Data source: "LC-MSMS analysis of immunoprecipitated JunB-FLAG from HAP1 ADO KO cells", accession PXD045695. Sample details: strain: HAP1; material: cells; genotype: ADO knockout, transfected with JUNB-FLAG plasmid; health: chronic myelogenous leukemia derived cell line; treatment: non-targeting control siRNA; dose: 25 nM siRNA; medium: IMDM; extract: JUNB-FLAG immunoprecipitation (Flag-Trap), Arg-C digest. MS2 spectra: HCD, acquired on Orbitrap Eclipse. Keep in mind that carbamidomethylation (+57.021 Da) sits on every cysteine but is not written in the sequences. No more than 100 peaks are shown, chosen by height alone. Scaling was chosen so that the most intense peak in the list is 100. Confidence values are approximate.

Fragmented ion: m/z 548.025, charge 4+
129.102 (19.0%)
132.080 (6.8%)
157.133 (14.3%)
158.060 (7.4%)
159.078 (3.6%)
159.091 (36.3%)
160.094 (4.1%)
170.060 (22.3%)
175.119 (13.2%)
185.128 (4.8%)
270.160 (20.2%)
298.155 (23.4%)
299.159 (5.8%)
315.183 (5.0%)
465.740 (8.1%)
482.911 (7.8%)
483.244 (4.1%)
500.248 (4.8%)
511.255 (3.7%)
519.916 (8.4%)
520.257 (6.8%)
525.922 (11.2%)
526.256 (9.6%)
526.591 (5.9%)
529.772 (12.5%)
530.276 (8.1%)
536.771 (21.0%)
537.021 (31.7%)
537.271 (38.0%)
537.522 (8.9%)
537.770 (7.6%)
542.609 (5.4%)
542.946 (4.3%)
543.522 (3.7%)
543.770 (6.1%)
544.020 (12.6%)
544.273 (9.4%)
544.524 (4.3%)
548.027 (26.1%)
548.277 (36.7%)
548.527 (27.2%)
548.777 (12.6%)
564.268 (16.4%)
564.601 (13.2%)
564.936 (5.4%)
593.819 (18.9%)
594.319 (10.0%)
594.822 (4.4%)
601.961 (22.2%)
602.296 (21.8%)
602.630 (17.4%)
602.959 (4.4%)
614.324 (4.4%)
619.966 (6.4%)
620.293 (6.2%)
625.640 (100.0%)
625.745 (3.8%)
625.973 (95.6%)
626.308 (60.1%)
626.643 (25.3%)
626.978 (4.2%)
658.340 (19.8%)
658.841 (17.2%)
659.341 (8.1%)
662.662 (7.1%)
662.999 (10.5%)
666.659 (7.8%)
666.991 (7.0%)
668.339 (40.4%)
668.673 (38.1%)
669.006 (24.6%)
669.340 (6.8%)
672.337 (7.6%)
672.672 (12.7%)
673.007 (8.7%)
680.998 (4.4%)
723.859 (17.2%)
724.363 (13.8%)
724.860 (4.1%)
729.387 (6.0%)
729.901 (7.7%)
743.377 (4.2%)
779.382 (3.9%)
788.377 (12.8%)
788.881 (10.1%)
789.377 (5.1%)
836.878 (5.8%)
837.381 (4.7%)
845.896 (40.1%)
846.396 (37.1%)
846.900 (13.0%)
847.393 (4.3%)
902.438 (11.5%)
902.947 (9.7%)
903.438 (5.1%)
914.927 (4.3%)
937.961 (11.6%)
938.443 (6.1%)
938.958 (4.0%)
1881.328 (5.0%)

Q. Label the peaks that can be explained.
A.
y1 175.119
y7^2 465.740
y8^2 529.772
y9^2 593.819
y10^2 658.340
y11^2 723.859
y11^3 482.911
y12^2 788.377
y12^3 525.922
y13^2 845.896
y13^3 564.268
y14^2 902.438
y14^3 601.961
y15^2 937.961
y15^3 625.640
y16^3 668.339
b2 315.183
b5 614.324
b6 743.377
b16^3 672.337
y4-17 500.248
y12-18^2 779.382
y13-18^2 836.878
b2-17 298.155
precursor-18^4 543.522
precursor-17^4 543.770
precursor^4 548.027
int(AL-28) 157.133
int(AL) 185.128
immonium W 159.091
immonium W 13C 160.094
b2-17 13C 299.159
y11^3 13C 483.244
y12^3 13C 526.256
y12^3 13C2 526.591
y8^2 13C 530.276
precursor-17^4 13C 544.020
precursor-17^4 13C2 544.273
precursor-17^4 13C3 544.524
precursor^4 13C 548.277
precursor^4 13C2 548.527
precursor^4 13C3 548.777
y13^3 13C 564.601
y13^3 13C2 564.936
y9^2 13C 594.319
y9^2 13C2 594.822
y14^3 13C 602.296
y14^3 13C2 602.630
y14^3 13C3 602.959
y15^3 13C 625.973
y15^3 13C2 626.308
y15^3 13C3 626.643
y10^2 13C 658.841
y10^2 13C2 659.341
y16^3 13C 668.673
y16^3 13C2 669.006
y16^3 13C3 669.340
b16^3 13C 672.672
b16^3 13C2 673.007
y11^2 13C 724.363
y11^2 13C2 724.860
y12^2 13C 788.881
y12^2 13C2 789.377
y13-18^2 13C 837.381
y13^2 13C 846.396
y13^2 13C2 846.900
y14^2 13C 902.947

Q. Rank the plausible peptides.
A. WKALDEMEKQQREQVDR
Probability correct: 99%

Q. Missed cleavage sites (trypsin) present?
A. Count: 3. Location: after K2, K9 and R12.